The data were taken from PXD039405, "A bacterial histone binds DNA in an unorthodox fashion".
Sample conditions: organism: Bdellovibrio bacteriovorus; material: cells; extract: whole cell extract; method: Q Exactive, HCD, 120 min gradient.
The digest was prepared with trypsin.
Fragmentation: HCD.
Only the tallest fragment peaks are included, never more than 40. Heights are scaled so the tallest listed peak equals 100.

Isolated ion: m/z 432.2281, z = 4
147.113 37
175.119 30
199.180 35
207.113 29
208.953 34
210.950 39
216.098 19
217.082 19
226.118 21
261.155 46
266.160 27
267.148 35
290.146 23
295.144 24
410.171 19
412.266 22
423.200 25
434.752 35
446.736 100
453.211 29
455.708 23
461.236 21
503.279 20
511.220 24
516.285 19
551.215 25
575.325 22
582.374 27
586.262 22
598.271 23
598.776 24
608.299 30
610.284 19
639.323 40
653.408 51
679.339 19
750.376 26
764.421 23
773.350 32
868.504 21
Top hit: FFDTLAYSQAAVHKK
Est. probability: 0.99
Modifications: none; Elemental formula: C81H120N20O22; Precursor error: -3.1 ppm; Matched intensity: 27%; Protein: Hemerythrin-like domain-containing protein (B9G79_01835, A0A1Z3N4Q9); Position in protein: 68-82; Species: Bdellovibrio bacteriovorus; Observed mass: 1724.883 Da; Order taken from the database: L5-A6, S8-Q9, A11-V12, H13-K14
Peak annotations: 147.113 = y1; 267.148 = a2; 295.144 = b2; 410.171 = b3; 412.266 = y3; 434.752 = y8²⁺; 511.220 = b4; 516.285 = y9²⁺; 582.374 = y5; 653.408 = y6; 868.504 = y8